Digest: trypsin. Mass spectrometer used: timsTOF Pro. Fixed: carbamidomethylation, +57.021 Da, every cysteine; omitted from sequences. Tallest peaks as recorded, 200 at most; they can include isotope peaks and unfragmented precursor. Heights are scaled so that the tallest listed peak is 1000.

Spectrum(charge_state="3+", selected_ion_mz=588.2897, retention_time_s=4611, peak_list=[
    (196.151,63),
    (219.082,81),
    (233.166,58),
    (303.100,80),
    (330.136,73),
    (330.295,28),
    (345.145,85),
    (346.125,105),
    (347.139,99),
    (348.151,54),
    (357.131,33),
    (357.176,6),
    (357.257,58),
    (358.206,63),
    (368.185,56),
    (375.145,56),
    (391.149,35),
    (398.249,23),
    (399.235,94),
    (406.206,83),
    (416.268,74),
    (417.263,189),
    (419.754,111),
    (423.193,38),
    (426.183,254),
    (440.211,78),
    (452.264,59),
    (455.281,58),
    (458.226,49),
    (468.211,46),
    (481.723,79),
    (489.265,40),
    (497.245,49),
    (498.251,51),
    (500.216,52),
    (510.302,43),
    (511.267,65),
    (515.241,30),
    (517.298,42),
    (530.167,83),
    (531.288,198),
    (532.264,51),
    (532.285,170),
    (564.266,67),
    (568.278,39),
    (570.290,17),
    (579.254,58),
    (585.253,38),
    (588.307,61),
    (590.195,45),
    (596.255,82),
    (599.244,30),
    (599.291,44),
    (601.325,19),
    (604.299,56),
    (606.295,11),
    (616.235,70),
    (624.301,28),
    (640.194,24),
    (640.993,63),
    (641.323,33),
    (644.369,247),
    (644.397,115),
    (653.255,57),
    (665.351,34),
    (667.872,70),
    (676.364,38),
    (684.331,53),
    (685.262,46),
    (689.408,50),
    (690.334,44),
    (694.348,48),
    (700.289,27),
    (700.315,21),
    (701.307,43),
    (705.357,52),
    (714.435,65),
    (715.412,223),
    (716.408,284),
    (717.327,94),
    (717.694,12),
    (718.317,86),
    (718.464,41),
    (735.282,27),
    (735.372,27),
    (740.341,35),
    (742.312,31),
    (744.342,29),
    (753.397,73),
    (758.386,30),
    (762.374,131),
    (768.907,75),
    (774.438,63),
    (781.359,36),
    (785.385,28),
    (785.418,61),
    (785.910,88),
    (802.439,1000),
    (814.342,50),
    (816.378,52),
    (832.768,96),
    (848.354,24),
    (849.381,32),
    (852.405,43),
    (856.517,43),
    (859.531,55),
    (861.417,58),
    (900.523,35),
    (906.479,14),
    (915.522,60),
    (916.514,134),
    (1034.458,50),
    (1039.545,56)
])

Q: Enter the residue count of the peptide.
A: 15 residues.

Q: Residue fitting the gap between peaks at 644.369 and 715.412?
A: The match is alanine (A): gap 71.043, residue mass 71.037.

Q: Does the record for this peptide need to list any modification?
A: Modifications to report: none.

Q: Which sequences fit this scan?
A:
1) MSQLEQMLSALDQLR | 0.90

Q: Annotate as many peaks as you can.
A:
416.27 → y3 +QLR
531.29 → y4 +D
644.37 → y5 +L
715.41 → y6 +A
358.21 → y6^2
802.44 → y7 +S
915.52 → y8 +L
219.08 → b2 +MS
347.14 → b3 +Q
717.33 → b6 +LEQ
848.35 → b7 +M
398.25 → y3-H2O
399.24 → y3-NH3
785.42 → y7-NH3
700.29 → b6-NH3
357.18 → int(LDQ)
458.23 → int(SQLE)

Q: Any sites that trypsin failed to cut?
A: Missed sites: 0.

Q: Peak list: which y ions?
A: y3, y4, y5, y6, y7 and y8.

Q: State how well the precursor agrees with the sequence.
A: Expected m/z 588.2991; deviation -15.9 ppm.